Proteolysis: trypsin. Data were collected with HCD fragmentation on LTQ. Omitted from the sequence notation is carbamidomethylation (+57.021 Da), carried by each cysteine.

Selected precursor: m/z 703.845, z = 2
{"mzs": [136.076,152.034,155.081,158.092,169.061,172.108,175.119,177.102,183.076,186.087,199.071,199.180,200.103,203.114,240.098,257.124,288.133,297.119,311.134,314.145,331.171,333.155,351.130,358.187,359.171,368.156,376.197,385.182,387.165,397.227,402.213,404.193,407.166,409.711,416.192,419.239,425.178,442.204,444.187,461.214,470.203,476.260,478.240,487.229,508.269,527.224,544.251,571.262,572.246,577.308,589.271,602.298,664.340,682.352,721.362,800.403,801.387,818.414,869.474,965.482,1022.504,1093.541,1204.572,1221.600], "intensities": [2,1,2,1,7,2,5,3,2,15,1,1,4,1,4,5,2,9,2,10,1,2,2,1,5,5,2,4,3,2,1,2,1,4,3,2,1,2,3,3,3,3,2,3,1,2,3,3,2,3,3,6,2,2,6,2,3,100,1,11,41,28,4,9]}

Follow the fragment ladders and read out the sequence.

Precursor m/z 703.845 at 2+ works out to 1405.675 Da neutral mass.

y ladder as read from the C-terminus, with water plus a proton (19.018) as the base:
y1 175.119: +156.101 = R
y3 419.239: +244.120 = a gap that may be F + P, or L/I + M (this step gives no order)
y4 476.260: +57.021 = G
y5 577.308: +101.048 = T
y6 664.340: +87.032 = S
y7 721.362: +57.022 = G
y8 818.414: +97.052 = P
y9 965.482: +147.068 = F
y10 1022.504: +57.022 = G
y11 1093.541: +71.037 = A
y12 1221.600: +128.059 = Q
Subtracting the last y ion from MH+: 185.08 = a gap that may be A + N, or G + Q (this step gives no order)

With a proton (1.007) as the starting point, the b ladder from the N-terminus reads:
b2 186.087: +185.080 = a gap that may be A + N, or G + Q (this step gives no order)
b3 314.145: +128.058 = Q
b4 385.182: +71.037 = A
b5 442.204: +57.022 = G
b6 589.271: +147.067 = F

Partial sequence: <185.080>QAGFPGSTG<244.120>R.

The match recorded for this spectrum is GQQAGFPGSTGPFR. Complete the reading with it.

GQ weighs 185.080, for the gap of 185.080.
PF weighs 244.121, for the gap of 244.120.
The peptide's calculated mass is 1405.674 Da.

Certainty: almost certain
Peaks accounted for: 155.081 [internal PG], 158.092 [a2], 169.061 [b2-NH3], 172.108 [internal QA-CO], 175.119 [y1], 186.087 [b2], 200.103 [internal QA], 257.124 [internal QQ], 297.119 [b3-NH3], 314.145 [b3], 359.171 [internal GFPG], 368.156 [b4-NH3], 385.182 [b4], 402.213 [y3-NH3], 404.193 [internal QAGF], 409.711 [y8 2+], 419.239 [y3], 425.178 [b5-NH3], 442.204 [b5], 476.260 [y4], 571.262 [b6-H2O], 572.246 [b6-NH3], 577.308 [y5], 589.271 [b6], 602.298 [y12-H2O 2+], 664.340 [y6], 721.362 [y7], 800.403 [y8-H2O], 801.387 [y8-NH3], 818.414 [y8], 965.482 [y9], 1022.504 [y10], 1093.541 [y11], 1204.572 [y12-NH3], 1221.600 [y12]